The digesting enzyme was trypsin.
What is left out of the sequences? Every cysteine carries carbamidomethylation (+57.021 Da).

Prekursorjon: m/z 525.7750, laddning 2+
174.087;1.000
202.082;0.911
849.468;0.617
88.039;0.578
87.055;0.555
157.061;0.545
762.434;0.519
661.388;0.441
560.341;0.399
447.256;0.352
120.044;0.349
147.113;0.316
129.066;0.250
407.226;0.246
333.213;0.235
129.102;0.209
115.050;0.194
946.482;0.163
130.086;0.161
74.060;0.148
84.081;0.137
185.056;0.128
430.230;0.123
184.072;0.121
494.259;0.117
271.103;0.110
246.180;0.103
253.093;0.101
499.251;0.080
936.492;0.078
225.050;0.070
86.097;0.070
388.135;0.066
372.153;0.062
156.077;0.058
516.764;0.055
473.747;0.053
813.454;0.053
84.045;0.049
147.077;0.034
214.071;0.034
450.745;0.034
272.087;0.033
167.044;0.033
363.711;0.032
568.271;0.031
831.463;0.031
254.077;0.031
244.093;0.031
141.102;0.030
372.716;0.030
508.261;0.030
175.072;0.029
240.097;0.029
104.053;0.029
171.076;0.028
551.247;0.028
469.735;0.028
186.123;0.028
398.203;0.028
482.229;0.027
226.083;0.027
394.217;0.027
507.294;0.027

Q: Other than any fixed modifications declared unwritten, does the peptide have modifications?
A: Nope.

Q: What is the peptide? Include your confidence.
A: NSSTTLNSVK, 0.99

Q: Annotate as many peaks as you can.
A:
y1+ 147.113
y2+ 246.180
y3+ 333.213
y4+ 447.256
y5+ 560.341
y6+ 661.388
y7+ 762.434
y8+ 849.468
y9+ 936.492
b2+ 202.082
y1-H2O+ 129.102
y1-NH3+ 130.086
y4-NH3+ 430.230
y7-H2O++ 372.716
y8-H2O+ 831.463
b2-H2O+ 184.072
b2-NH3+ 185.056
b3-H2O+ 271.103
b3-NH3+ 272.087
b4-H2O+ 372.153
a1+ 87.055
a2+ 174.087
precursor-H2O++ 516.764
internal-SS-CO 147.077
internal-SS-H2O 157.061
internal-SS 175.072
immonium T 74.060
immonium K-NH3 84.081
immonium L/I 86.097

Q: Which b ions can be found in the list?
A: b2.

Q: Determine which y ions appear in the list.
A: y1, y2, y3, y4, y5, y6, y7, y8 and y9.

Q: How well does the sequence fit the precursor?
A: The mass error is +0.1 ppm, as the calculated m/z is 525.7749.

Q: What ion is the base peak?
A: m/z 174.087, ion a2+, the first 2 residues (NS), charge 1+, minus CO.